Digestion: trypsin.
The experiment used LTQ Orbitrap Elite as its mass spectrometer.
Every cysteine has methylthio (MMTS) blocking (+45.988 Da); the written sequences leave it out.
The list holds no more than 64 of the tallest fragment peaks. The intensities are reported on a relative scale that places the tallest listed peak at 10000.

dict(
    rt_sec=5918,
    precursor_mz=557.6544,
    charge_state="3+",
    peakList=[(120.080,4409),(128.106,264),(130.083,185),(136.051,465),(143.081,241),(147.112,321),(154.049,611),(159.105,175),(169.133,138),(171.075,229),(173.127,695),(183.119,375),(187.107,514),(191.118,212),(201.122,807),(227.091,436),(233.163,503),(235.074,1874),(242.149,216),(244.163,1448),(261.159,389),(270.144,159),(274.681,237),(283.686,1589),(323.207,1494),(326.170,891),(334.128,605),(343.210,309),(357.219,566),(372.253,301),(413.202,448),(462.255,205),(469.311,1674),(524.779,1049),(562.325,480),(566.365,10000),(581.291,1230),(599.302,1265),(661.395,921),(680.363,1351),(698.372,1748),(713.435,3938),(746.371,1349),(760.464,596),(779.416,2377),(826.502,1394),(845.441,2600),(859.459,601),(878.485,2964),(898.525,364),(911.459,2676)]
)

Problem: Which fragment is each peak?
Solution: imm(F) 120.080 | y1 147.112 | a2 169.133 | internal-VS 187.107 | internal-FI-CO 233.163 | y2 244.163 | internal-FI 261.159 | y5++ 283.686 | internal-PPK 323.207 | b3 326.170 | y6++ 357.219 | internal-PEVS 413.202 | y4 469.311 | y5 566.365 | b6-H2O 581.291 | b6 599.302 | b7-H2O 680.363 | b7 698.372 | y6 713.435 | b8 845.441

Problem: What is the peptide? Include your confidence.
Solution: VPEVSSVFIFPPKPK
Certainty: secure, 98%

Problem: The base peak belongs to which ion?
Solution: m/z 566.365 is assigned as y5, that is, the last 5 residues (PPKPK), charge 1+.